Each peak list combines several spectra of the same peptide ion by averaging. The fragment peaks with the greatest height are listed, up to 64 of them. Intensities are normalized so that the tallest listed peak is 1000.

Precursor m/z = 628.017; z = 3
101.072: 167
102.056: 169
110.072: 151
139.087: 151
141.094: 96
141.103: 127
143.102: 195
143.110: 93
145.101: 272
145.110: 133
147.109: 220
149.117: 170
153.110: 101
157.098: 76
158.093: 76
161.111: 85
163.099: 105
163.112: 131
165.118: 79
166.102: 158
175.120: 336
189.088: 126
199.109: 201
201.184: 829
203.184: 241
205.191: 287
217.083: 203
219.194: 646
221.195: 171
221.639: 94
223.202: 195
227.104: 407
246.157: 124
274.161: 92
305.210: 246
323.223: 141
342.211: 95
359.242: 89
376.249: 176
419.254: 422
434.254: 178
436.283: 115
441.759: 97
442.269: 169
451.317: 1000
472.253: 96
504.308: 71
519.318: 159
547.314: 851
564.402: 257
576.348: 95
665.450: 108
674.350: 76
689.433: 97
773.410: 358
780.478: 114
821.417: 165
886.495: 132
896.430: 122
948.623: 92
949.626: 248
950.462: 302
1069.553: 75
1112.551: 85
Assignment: (itraq8)-NQPELSEDTIK(itraq8)
Match confidence: 99%
Close rivals: none in contention
Monoisotopic mass: 1881.0305 Da; Cleavages seen: 8 of 10; Taxon: Escherichia coli; Residues whose order the peaks leave open: P3-E4, S6-E7
Ion assignments: 451.317 is y1, 564.402 is y2, 665.450 is y3, 780.478 is y4, 419.254 is b1, 547.314 is b2, 773.410 is b4, 886.495 is b5, 519.318 is a2, 101.072 is immonium Q, 102.056 is immonium E, 305.210 is whole tag

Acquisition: The sample was sourced from Escherichia coli. Fragmentation mode: HCD.